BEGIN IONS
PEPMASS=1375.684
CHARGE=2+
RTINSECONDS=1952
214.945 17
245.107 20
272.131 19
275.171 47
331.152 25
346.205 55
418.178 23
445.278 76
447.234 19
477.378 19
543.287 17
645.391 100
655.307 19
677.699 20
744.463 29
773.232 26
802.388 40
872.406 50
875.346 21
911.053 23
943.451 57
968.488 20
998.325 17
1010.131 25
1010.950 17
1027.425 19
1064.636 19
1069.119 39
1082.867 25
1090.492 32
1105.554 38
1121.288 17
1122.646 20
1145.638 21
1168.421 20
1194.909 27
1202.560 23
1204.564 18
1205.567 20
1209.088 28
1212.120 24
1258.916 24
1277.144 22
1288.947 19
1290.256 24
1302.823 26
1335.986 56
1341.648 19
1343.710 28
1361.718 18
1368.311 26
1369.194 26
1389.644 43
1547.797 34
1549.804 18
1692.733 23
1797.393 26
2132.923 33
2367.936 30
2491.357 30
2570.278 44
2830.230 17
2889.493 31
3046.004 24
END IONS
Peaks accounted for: y3 (275.171), y4 (346.205), y5 (445.278), y7 (645.391), b6-H2O (655.307), y8 (744.463), b8 (872.406), b9 (943.451), b10 (1090.492), y14-H2O (1343.710), y14 (1361.718), b12 (1389.644), y15 (1547.797), b15 (1692.733)
Interpretation: (pyro)-QAFLTEQAAM(ox)LWDSTSNLVSLVAGAK
Probability: 0.90
Also possible: -
PTMs: cyclisation to pyroglutamate on the N-terminus and oxidation on M10
Formula: C122H192N30O40S
Theoretical neutral mass: 2749.3633 Da
Intensity explained: 33%
Cleavages seen: 11 of 25
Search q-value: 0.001
Protein: ABC-type transport system periplasmic substrate-binding protein (Probable substrateglycerol-3-phosphate) (ugpB, Q9HHQ8)
Residues: 280-305
Precursor neutral mass: 2749.353 Da
Residues the ladder does not order: Q1-A8, D13-T15, S16-L18, S20-L21, G24-K26

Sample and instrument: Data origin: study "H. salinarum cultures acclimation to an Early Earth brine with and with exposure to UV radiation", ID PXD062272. Sample from Halobacterium salinarum NRC-1. Enzyme: trypsin. These spectra were measured on maXis.